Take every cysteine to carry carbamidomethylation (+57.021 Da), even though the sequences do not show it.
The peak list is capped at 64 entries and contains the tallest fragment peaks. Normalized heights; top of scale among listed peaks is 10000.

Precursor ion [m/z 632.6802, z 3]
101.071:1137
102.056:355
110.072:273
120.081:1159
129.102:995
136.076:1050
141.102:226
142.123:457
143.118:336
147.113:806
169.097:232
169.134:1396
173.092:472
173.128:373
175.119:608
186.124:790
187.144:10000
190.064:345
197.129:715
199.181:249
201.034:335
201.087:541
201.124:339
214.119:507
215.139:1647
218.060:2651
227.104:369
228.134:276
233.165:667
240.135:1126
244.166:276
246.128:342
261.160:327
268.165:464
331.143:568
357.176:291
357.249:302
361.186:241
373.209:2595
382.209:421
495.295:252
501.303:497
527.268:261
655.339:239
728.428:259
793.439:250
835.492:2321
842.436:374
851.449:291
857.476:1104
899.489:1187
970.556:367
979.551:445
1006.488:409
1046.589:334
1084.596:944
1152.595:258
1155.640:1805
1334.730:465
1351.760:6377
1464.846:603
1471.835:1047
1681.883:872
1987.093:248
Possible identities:
* TIGCLPVANIENLKPEK - 99%
Molecular formula: C83H142N22O26S | Monoisotopic mass: 1895.0186 Da | Error: +0.1 ppm | Matched intensity: 64% | Protein's organism: Trypanosoma brucei
Ion assignments:
- y1, 147.113
- y3, 373.209
- y4, 501.303
- y6, 728.428
- y7, 857.476
- y8, 970.556
- y9, 1084.596
- y10, 1155.640
- y12, 1351.760
- y13, 1464.846
- y15, 1681.883
- b2, 215.139
- y1-H2O, 129.102
- y12-NH3, 1334.730
- b2-H2O, 197.129
- b5-H2O, 527.268
- a2, 187.144
- a3, 244.166
- GC-CO internal, 190.064
- GC internal, 218.060
- PE internal, 227.104
- NI internal, 228.134
- PVA internal, 268.165
- IGC internal, 331.143
- NIE internal, 357.176
- PVAN internal, 382.209
- PVANI internal, 495.295
- imm(E), 102.056

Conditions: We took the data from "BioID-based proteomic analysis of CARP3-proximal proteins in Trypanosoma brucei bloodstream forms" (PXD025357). The sample material stems from Trypanosoma brucei. Recorded for this sample: material: cells; time: bloodstream form. The digestion used trypsin. Mass spectrometer: Q Exactive. Peaks come from MaxQuant's processed lists, in which most multiply charged fragments are given as 1+.